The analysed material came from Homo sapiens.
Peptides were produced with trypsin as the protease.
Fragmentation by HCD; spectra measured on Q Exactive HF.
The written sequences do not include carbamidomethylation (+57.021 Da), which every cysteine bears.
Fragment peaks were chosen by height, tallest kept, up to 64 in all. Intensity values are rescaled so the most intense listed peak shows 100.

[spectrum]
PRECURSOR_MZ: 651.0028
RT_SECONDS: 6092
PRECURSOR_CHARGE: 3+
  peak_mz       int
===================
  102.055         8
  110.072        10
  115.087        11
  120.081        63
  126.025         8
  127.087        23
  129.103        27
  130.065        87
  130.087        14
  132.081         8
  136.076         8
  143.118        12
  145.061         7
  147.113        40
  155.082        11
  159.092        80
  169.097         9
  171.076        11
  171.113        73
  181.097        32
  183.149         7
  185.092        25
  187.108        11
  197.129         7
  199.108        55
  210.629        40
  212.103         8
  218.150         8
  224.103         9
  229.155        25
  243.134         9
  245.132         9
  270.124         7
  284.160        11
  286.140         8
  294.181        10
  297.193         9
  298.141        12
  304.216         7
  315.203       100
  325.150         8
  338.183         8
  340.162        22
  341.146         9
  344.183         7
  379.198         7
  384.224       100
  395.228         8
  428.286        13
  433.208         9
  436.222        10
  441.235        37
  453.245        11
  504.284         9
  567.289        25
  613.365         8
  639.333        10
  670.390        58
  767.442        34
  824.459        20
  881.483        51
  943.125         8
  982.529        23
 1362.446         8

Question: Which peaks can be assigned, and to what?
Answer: 147.11 [y1 +K] | 218.15 [y2 +A] | 315.20 [y3 +P] | 428.29 [y4 +L] | 613.37 [y6 +GQ] | 670.39 [y7 +G] | 767.44 [y8 +P] | 384.22 [y8²⁺] | 824.46 [y9 +G] | 881.48 [y10 +G] | 982.53 [y11 +T] | 145.06 [b2 +GS] | 129.10 [y1-H2O] | 130.09 [y1-NH3] | 297.19 [y3-H2O] | 224.10 [b3-H2O] | 325.15 [b4-H2O] | 127.09 [int GP-CO] | 155.08 [int GP] | 169.10 [int PA] | 171.11 [int PT-CO] | 181.10 [int PT-H2O] | 185.09 [int SP] | 199.11 [int PT] | 212.10 [int GGP] | 243.13 [int LE] | 286.14 [int SPT] | 340.16 [int PGGQ] | 344.18 [int TLE] | 441.24 [int PTLE] | 453.25 [int PGGQL] | 639.33 [int PTPTLE] | 102.06 [Imm-E] | 159.09 [Imm-W]

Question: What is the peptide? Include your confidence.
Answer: GSPTPTLEWTGGPGGQLPAK
ID confidence: 99%